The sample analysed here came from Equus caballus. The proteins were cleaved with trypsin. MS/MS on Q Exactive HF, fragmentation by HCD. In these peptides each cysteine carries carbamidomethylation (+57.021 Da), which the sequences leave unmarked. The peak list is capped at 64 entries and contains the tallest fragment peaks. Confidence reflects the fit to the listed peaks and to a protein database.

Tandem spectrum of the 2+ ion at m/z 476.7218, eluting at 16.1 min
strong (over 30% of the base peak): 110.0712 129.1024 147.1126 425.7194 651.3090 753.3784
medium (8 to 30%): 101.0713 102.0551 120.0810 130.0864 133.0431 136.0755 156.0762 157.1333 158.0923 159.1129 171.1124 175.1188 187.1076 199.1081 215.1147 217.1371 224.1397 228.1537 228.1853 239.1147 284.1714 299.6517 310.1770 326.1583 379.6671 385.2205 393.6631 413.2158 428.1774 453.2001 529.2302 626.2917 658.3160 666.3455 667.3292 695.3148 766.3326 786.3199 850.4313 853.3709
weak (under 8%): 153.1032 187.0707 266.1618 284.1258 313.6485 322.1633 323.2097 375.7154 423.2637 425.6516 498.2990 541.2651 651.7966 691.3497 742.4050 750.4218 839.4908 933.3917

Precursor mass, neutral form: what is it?
The neutral mass is 951.429 Da, from (m/z − 1.00728) × 2.

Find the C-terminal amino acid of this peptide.
The residue is arginine (R).

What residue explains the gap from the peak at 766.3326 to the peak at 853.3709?
The observed gap, 87.0383, agrees with the residue mass of serine (S), 87.0320.

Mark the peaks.
imm. E (102.0551) | imm. Y (136.0755) | y1-NH3 (158.0923) | a2 (159.1129) | y1 (175.1188) | b2 (187.1076) | b3-H2O (284.1258) | y5²⁺ (326.1583) | y5 (651.3090) | y6 (766.3326) | y7 (853.3709)

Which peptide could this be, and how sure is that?
VSDPESYR, secure

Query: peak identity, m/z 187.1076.
The peak at m/z 187.1076 belongs to b2, i.e. the first 2 residues (VS), charge 1+.